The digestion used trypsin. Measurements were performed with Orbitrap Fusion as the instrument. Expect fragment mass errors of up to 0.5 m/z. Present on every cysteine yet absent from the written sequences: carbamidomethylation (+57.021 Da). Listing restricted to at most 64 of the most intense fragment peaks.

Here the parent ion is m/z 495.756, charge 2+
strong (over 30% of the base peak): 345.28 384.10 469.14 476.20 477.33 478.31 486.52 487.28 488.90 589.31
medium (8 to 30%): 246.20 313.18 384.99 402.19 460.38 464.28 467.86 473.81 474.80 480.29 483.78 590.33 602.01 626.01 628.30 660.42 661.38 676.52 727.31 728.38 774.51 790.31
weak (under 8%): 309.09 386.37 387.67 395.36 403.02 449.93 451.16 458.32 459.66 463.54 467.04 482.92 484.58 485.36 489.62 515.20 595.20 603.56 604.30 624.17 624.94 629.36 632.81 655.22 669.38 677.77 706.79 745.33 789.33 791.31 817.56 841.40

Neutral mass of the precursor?
Neutral mass = 2 × (m/z − 1.00728) = 989.497 Da.

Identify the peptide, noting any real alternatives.
  ESNAIMVAR	99%

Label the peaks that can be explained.
y2 at 246.20, b3-H2O at 313.18, y3 at 345.28, b4 at 402.19, y4-H2O at 458.32, y4 at 476.20, prec-H2O++ at 486.52, b5 at 515.20, y5 at 589.31, y5 isotope at 590.33, b6-H2O at 628.30, y6 at 660.42, b7-H2O at 727.31, b7 at 745.33, y7 at 774.51

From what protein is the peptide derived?
Pyruvate kinase (KP509_01G107000, A0A8T2VJK6), residues 257 to 265 (not unique: other genes encoding it, 2).